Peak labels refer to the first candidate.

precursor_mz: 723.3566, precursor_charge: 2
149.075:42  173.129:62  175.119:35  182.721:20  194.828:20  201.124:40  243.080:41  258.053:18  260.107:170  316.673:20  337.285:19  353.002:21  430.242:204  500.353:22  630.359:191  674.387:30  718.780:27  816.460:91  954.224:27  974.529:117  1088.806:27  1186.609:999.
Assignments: 175.119: y1; 430.242: y4; 630.359: y6; 816.460: y8; 974.529: y10; 1186.609: y12; 260.107: b2; 243.080: b2-NH3; 173.129: int(VT-CO); 201.124: int(VT)
Top candidate: MQPDGTSVTVPGTR
Conf.: very likely, 90%
Modifications: none
Calculated monoisotopic mass: 1444.6980 Da
Mass error: +0.4 ppm
Share of listed intensity explained: 87%
Bond coverage: 6 of 13
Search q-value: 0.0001
From protein: Tyrosine--tRNA ligase (Yars1, A2A7S7)
Position in protein: 1-14
Taxon: Mus musculus
Precursor neutral mass: 1444.699 Da
Order taken from the database: M1-Q2, P3-D4, G5-T6, S7-V8, T9-V10, P11-T13

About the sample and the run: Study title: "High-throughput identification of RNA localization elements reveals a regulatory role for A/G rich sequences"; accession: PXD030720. The sample was prepared from Mus musculus. The study identifies RNA sequence elements in mouse 3′ UTRs that direct transcripts to neurites, using a massively parallel reporter assay in neuronal cell lines. Proteins binding the identified localization elements were found by pull-down with desthiobiotinylated RNA probes from lysates of differentiated CAD or N2a cells, followed by LC-MS/MS. Experimental condition: material: RNA pull-down eluate from differentiated neuronal cell lysate; extract: desthiobiotinylated RNA affinity purification. Protease: trypsin. Acquisition instrument: Q Exactive HF. Fragments with a clear isotope pattern were recalculated as singly charged ions.